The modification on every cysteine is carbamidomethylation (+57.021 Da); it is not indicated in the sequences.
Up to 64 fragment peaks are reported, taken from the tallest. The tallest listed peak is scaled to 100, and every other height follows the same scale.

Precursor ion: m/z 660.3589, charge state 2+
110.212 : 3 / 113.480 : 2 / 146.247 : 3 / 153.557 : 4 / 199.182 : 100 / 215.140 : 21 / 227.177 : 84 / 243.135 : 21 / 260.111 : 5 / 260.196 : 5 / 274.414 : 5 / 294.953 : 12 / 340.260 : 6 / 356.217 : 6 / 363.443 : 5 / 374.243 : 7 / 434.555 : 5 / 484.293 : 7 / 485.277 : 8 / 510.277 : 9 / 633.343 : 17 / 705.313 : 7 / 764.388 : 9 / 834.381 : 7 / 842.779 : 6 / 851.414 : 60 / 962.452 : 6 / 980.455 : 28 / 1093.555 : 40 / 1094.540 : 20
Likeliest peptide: ILLESMMQNLK
Confidence in the match: confident
Runners-up: -
Mods: none | Source protein: Cytochrome P450 7B1 (CYP7B1, O75881) | Protein's organism: Homo sapiens | Residues the ladder does not order: M7-Q8, L10-K11
Peak identities: 199.18 -> a2; 215.14 -> LE-CO internal; 227.18 -> b2; 243.14 -> LE internal; 260.20 -> y2; 340.26 -> b3; 356.22 -> LLE internal; 374.24 -> y3; 484.29 -> y4-H2O; 485.28 -> y4-NH3; 633.34 -> y5; 764.39 -> y6; 834.38 -> y7-NH3; 851.41 -> y7; 962.45 -> y8-H2O; 980.46 -> y8; 1093.56 -> y9

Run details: Sample source (organism): Homo sapiens. The experiment used HCD for fragmentation.